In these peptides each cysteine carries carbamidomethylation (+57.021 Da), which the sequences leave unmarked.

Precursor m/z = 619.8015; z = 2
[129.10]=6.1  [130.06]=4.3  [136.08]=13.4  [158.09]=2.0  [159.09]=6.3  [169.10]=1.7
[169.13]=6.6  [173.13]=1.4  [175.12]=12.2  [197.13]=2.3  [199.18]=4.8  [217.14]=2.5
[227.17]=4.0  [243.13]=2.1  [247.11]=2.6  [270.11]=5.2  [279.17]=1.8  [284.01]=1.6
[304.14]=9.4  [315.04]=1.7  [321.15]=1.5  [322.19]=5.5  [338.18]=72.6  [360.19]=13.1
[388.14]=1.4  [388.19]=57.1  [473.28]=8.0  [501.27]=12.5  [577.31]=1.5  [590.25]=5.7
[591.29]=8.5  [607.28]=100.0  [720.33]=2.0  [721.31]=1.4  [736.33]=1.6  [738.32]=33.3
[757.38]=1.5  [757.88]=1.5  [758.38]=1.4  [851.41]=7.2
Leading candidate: (pyro)-QYLLMPGDYR (confidence 0.99)
Modifications: cyclisation to pyroglutamate on the N-terminus | Elemental formula: C57H83N13O16S | Calculated monoisotopic mass: 1237.5801 Da | Error: +6.7 ppm | Intensity explained: 85% | Organism: Homo sapiens | Order taken from the database: Q1-L3, P6-D8
Assignments:
136.08 imm. Y
158.09 y1-NH3
175.12 y1
199.18 internal LL-CO
227.17 internal LL
247.11 a2
270.11 internal PGD
304.14 y5(2+)
321.15 y2-NH3
338.18 y2
360.19 a3
388.19 b3
473.28 a4
501.27 b4
590.25 y5-NH3
607.28 y5
738.32 y6
851.41 y7

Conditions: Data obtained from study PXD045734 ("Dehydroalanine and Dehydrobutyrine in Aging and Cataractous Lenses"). Biological source: Homo sapiens. Conditions of this sample: material: lens fiber cells; extract: urea-insoluble fraction; lens region: inner nucleus. For digestion, trypsin was used. How were the spectra acquired? On Q Exactive, using HCD.